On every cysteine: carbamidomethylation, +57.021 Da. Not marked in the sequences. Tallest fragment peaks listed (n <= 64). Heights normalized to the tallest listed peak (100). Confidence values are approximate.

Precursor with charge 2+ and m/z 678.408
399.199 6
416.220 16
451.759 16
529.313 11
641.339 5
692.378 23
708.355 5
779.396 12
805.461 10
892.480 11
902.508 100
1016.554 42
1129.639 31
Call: ILLNPLYLPGSR, firm
Modified residues: none
Elemental formula: C64H106N16O16
Bonds covered: 7 of 11
Observed mass: 1354.801 Da
Order not fixed by the main ion series: P9-R12
Ions assigned: 416.220: y4; 529.313: y5; 692.378: y6; 805.461: y7; 902.508: y8; 451.759: y8++; 1016.554: y9; 1129.639: y10; 399.199: y4-NH3

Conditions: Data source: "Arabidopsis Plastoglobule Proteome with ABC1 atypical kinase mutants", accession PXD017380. The biological material was derived from Arabidopsis thaliana. Recorded for this sample: strain: Col-0; time: 2.5 weeks growth; medium: soil, 16 hour photoperiod. The proteins were cleaved with trypsin. The spectra were recorded on Q Exactive.